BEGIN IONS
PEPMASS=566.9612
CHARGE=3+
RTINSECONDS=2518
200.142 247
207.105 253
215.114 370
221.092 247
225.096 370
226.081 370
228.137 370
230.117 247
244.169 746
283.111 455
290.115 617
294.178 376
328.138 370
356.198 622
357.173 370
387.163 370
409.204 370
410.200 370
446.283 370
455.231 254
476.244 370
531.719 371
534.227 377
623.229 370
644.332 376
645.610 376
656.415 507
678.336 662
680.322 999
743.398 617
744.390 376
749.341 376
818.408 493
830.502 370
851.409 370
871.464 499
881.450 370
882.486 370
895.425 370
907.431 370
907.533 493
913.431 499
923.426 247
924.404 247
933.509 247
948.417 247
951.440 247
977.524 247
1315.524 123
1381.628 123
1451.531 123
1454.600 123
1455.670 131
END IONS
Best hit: NQITQSGVQVDVDAPK
Estimated probability: 0.90
Alternatives: n/a
Molecular formula: C71H119N21O27
Calculated monoisotopic mass: 1697.8584 Da
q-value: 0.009
Precursor neutral mass: 1697.862 Da
Peak identities:
y(2) 244.17
y(6) 644.33
y(7) 743.40
y(8) 871.46
b(3) 356.20
y(4)-NH3²⁺ 207.11
a(2) 215.11

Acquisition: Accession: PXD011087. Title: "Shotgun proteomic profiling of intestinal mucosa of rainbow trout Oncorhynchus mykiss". Organism(s): Oncorhynchus mykiss. Conditions of this sample: material: posterior intestinal mucosa; treatment: mock exposure (sterile tryptic soya broth); time: 3 days post exposure; extract: FASP tryptic digest. Proteolytic enzyme: trypsin. Acquisition instrument: TripleTOF 5600.